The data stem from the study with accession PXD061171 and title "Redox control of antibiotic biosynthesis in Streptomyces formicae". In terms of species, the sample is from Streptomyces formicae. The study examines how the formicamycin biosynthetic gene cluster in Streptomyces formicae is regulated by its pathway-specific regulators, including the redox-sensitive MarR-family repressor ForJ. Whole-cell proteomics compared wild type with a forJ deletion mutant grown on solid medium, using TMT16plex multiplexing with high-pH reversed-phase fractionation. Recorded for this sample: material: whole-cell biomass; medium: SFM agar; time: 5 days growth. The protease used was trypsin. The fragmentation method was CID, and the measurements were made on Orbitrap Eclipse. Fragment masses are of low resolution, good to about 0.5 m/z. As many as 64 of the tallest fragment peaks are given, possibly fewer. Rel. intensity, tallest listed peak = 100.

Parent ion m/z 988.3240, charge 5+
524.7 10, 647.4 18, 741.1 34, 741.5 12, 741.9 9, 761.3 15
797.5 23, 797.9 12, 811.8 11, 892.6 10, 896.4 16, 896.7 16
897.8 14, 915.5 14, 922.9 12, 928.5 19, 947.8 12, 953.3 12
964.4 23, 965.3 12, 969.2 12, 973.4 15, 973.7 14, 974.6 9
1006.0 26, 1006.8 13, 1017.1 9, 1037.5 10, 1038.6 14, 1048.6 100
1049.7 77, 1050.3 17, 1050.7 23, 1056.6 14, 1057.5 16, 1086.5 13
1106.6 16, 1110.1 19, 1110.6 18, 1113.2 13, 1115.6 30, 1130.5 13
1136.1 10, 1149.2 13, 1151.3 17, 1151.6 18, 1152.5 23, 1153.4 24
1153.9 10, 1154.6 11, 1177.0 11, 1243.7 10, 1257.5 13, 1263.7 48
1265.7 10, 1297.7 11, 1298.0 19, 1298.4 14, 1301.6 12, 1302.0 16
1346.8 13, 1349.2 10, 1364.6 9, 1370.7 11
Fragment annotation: 1048.6 y6; 741.1 y7++ +K(+304.21); 647.4 b3 +(+304.21)-DVQ; 1037.5 b6 +LNY; 1151.6 b7 +N; 1049.7 y6 M+1
Assignment: (+304.21)-DVQLNYNPTGSGAGITAFLQGQTAFAGSDSALK(+304.21)PEEIEK(+304.21)
Match confidence: 0.90
Mods: a TMTpro tag on the N-terminus, a TMTpro tag on K33 and a TMTpro tag on K39 | Theoretical neutral mass: 4936.5916 Da | Precursor error: -1.6 ppm | Intensity explained: 23% | Cleavages seen: 5 of 38 | Protein match: Phosphate-binding protein (KY5_3809, A0A291QBG6) | Observed mass: 4936.584 Da